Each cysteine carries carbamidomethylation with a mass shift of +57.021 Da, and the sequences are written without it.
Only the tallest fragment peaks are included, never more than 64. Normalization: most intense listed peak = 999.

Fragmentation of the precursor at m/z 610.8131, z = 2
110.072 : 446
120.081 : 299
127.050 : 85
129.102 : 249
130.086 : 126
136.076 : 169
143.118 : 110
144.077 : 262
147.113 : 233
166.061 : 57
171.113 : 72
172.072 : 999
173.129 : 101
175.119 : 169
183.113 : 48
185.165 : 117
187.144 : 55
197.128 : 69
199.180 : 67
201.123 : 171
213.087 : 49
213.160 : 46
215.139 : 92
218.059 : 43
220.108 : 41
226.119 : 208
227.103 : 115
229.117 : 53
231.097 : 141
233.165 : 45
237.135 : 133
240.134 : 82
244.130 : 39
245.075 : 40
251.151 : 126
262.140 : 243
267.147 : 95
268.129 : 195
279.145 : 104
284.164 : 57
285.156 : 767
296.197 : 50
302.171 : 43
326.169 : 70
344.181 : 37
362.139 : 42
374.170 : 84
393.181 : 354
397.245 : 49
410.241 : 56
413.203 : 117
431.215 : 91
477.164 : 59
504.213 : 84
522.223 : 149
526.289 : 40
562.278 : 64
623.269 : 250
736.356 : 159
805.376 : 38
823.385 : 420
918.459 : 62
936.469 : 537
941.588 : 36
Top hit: NGILSLTEMDK
Match probability: 0.99
Modified residues: none | Chemical formula: C51H89N13O19S | Precursor error: -0.2 ppm | Matched intensity: 69% | Bond coverage: 9 of 10 | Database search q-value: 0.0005 | Neutral mass: 1219.612 Da
Marked peaks: 129.102 = y1-18; 130.086 = y1-17; 143.118 = internal GI-28; 144.077 = a2; 147.113 = y1; 171.113 = internal GI; 172.072 = b2; 173.129 = internal LS-28; 183.113 = internal LS-18; 187.144 = internal LT-28; 197.128 = internal LT-18; 201.123 = internal LS; 213.087 = internal TE-18; 215.139 = internal LT; 231.097 = internal TE; 244.130 = y2-18; 262.140 = y2; 267.147 = b3-18; 268.129 = b3-17; 285.156 = b3; 302.171 = internal SLT; 326.169 = internal LTE-18; 344.181 = internal LTE; 362.139 = internal TEM; 393.181 = y3; 431.215 = internal SLTE; 477.164 = internal TEMD; 504.213 = y4-18; 522.223 = y4; 623.269 = y5; 736.356 = y6; 805.376 = y7-18; 823.385 = y7; 918.459 = y8-18; 936.469 = y8

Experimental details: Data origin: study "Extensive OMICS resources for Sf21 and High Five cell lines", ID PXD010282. Organisms in this study: Spodoptera frugiperda and Trichoplusia ni. Conditions of this sample: strain: Sf21; material: cells; extract: tryptic peptides, high pH reversed-phase prefractionated; method: MaxQuant Andromeda peak list, HCD FTMS. Proteins were proteolysed with trypsin. The peak lists were processed by MaxQuant, which moves fragments of known charge to their 1+ m/z.